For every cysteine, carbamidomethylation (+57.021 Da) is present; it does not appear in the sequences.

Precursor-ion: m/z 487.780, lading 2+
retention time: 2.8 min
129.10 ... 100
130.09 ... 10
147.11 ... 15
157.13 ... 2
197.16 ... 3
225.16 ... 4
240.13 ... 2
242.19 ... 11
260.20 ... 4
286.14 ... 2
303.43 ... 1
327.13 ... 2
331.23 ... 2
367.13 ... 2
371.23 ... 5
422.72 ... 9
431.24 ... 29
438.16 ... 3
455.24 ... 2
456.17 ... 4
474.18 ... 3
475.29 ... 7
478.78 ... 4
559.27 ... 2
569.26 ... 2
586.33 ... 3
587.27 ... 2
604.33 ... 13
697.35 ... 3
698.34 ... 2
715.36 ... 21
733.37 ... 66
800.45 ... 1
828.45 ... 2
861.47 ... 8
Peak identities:
y1+	147.11
y2+	260.20
y3+	331.23
y5+	475.29
y6+	604.33
y7+	733.37
y8+	861.47
y8++	431.24
b2+	242.19
b3+	371.23
b7+	715.36
b8+	828.45
y1-H2O+	129.10
y1-NH3+	130.09
y8-NH3++	422.72
b2-NH3+	225.16
b7-H2O+	697.35
a8+	800.45
precursor-H2O++	478.78
Match: LKEEGSAIK (0.99)
PTMs: none
Monoisotopic mass: 973.5444 Da
Explained intensity: 90%
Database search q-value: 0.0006
Source protein: Protein disulfide-isomerase (pdi-2, A0A2B4RVE6)
Protein positions: 70-78
Taxon: Stylophora pistillata
Observed mass: 973.545 Da
Order not fixed by the main ion series: G5-S6

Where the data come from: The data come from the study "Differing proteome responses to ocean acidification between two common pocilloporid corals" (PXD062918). Biological source: Stylophora pistillata. Sample details: material: whole body tissue; treatment: seawater pCO2 ~480 ppm (control); time: 62 days; medium: seawater at 28 C; method: Q Exactive HF, label-free. Digest: trypsin. Fragmentation | HCD.